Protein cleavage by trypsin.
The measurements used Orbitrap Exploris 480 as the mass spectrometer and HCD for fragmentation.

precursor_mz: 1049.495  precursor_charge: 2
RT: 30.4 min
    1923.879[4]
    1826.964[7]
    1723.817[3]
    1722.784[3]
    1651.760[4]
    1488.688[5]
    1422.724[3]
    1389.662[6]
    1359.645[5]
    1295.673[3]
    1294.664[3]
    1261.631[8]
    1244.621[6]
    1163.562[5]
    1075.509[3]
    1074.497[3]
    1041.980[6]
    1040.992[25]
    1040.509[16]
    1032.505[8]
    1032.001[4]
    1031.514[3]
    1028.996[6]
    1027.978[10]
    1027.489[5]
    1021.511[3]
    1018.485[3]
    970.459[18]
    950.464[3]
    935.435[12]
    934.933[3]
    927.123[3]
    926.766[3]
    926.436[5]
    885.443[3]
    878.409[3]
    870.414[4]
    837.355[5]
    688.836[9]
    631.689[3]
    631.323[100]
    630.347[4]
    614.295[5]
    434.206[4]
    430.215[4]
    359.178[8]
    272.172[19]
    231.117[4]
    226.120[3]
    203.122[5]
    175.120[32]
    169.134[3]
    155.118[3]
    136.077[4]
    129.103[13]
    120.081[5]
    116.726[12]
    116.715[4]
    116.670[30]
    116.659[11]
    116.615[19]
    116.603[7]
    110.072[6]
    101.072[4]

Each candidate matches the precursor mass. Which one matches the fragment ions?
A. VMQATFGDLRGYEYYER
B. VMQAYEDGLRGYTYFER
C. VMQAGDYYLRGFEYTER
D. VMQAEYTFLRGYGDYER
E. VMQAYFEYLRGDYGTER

VMQAYEDGLRGYTYFER, choice B.

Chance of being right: 99%
Marked peaks: 175.12 (y1), 614.30 (y4), 878.41 (y6), 935.44 (y7), 1261.63 (y10), 631.32 (y10^2+), 688.84 (y11^2+), 870.41 (y14^2+), 231.12 (b2), 359.18 (b3), 430.22 (b4), 837.36 (b7), 1163.56 (b10), 1923.88 (b16), 434.21 (y3-NH3), 1074.50 (y8-NH3), 1244.62 (y10-NH3), 1359.65 (y11-NH3), 1488.69 (y12-NH3), 1651.76 (y13-NH3), 1722.78 (y14-NH3), 203.12 (a2), 1040.51 (p-H2O^2+), 1040.99 (p-NH3^2+), 101.07 (imm Q), 120.08 (imm F), 136.08 (imm Y), 1075.51 (y8-NH3 M+1)